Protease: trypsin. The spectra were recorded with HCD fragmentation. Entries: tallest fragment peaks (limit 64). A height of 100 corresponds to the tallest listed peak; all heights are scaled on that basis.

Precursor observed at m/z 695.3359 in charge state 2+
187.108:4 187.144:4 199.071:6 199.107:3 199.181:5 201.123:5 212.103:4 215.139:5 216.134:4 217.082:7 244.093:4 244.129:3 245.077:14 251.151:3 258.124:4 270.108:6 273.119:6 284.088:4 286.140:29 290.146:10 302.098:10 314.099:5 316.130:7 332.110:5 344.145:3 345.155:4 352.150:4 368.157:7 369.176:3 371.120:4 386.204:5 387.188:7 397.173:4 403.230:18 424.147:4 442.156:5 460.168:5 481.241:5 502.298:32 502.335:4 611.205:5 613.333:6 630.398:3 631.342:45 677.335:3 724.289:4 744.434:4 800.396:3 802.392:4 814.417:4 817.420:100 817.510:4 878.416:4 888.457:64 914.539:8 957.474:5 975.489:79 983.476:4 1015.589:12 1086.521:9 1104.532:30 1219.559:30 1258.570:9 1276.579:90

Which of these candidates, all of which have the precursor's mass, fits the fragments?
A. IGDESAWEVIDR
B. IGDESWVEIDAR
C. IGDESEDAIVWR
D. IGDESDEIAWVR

IGDESAWEVIDR (A).

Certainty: 99%
Identified fragments:
290.146 → y(2)
403.230 → y(3)
502.298 → y(4)
631.342 → y(5)
817.420 → y(6)
888.457 → y(7)
975.489 → y(8)
1104.532 → y(9)
1219.559 → y(10)
1276.579 → y(11)
286.140 → b(3)
273.119 → y(2)-NH3
386.204 → y(3)-NH3
613.333 → y(5)-H2O
800.396 → y(6)-NH3
957.474 → y(8)-H2O
1086.521 → y(9)-H2O
1258.570 → y(11)-H2O
397.173 → b(4)-H2O
199.071 → ES-H2O internal
217.082 → ES internal
245.077 → DE internal
258.124 → AW internal
284.088 → GDE-H2O internal
302.098 → GDE internal
314.099 → DES-H2O internal
316.130 → WE internal
332.110 → DES internal
345.155 → SAW internal